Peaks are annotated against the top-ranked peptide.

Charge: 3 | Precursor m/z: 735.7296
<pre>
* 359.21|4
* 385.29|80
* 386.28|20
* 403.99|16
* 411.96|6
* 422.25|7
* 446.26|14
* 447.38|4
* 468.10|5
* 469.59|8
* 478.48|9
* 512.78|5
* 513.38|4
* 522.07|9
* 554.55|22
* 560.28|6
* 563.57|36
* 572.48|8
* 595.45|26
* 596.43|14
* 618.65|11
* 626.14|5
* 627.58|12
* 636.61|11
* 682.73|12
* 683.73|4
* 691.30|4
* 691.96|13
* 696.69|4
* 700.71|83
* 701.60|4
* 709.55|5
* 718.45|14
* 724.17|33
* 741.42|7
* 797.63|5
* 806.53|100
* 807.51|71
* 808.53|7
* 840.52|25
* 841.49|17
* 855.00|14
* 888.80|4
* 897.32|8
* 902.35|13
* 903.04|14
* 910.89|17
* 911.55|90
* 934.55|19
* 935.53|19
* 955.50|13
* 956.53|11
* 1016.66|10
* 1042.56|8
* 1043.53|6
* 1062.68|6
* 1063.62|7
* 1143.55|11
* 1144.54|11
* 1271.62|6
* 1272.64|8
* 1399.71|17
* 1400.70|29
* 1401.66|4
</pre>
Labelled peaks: y7 = 806.53; b11^2 = 700.71; y3 = 385.29; b9-H2O^2 = 563.57; y5 = 595.45; b6 = 840.52; y3 iso1 = 386.28; y8 = 934.55; b6 iso1 = 841.49; b11 = 1399.71; b15^2 = 910.89; y7^2 = 403.99; b2 = 446.26; b7 = 955.50; b10-H2O^2 = 627.58; b9 = 1143.55; b10^2 = 636.61; b7^2 = 478.48; b8 = 1042.56; b9^2 = 572.48; b5 = 741.42; b10 = 1271.62; b8 iso1 = 1043.53; y9 = 1062.68; y6 = 709.55; y11^2 = 626.14; b2 iso1 = 447.38; b1 = 359.21
Interpretation: (tmt)-ESPPTVDSTQQPNPLPLR
Probability correct: 99%
Modified residues: a TMT 6/10/11-plex tag on the N-terminus; Elemental formula: C93[13C]4H158N25[15N]O32; Calculated mass: 2204.1640 Da; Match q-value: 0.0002; Observed mass: 2204.167 Da; Residues whose order the peaks leave open: P3-T5, P14-L15, P16-R18

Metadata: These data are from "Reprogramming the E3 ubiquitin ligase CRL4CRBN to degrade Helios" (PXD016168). Organism(s): Homo sapiens. The sample: run type: fraction series; strain: Jurkat; material: cells; health: T-cell acute lymphoblastic leukemia cell line; time: 4 hours; tmt channels: vehicle (DMSO) x3, ALV1 1 µM, ALV2 1 µM; fraction: 7. The proteins underwent trypsin digestion. How were the spectra acquired? On Orbitrap Fusion Lumos, using CID. MS2 resolution: low (0.5 m/z tolerance).